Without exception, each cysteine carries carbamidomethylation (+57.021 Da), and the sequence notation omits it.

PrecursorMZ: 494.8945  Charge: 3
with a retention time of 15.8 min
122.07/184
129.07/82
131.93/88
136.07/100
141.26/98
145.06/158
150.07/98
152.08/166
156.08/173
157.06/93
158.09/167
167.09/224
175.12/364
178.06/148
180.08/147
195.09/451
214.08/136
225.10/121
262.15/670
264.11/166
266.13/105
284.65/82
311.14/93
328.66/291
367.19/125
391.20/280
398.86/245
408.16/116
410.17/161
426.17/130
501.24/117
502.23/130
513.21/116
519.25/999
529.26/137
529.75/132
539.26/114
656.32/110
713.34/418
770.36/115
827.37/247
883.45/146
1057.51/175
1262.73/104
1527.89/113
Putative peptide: SGSGHSSGLGHQESR, probability 99%
Theoretical neutral mass: 1481.6607 Da
Mass error: +0.6 ppm
Bond coverage: 10 of 14
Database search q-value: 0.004
Observed mass: 1481.662 Da
Peak labels: b2+ 145.06 | y1-NH3+ 158.09 | internal GH-CO 167.09 | y1+ 175.12 | internal GH 195.09 | b3-H2O+ 214.08 | internal HS 225.10 | y2+ 262.15 | internal HQ 266.13 | y5++ 328.66 | y3+ 391.20 | b5-H2O+ 408.16 | b5+ 426.17 | y4-H2O+ 501.24 | y4-NH3+ 502.23 | b6+ 513.21 | y4+ 519.25 | y10++ 529.26 | y5+ 656.32 | y6+ 713.34 | b9+ 770.36 | b10+ 827.37 | y8+ 883.45 | y10+ 1057.51

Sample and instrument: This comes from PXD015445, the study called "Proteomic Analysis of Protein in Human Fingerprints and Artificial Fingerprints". In terms of species, the sample is from Homo sapiens. The proteins underwent trypsin digestion. Spectra were acquired by HCD fragmentation; the instrument was Q Exactive.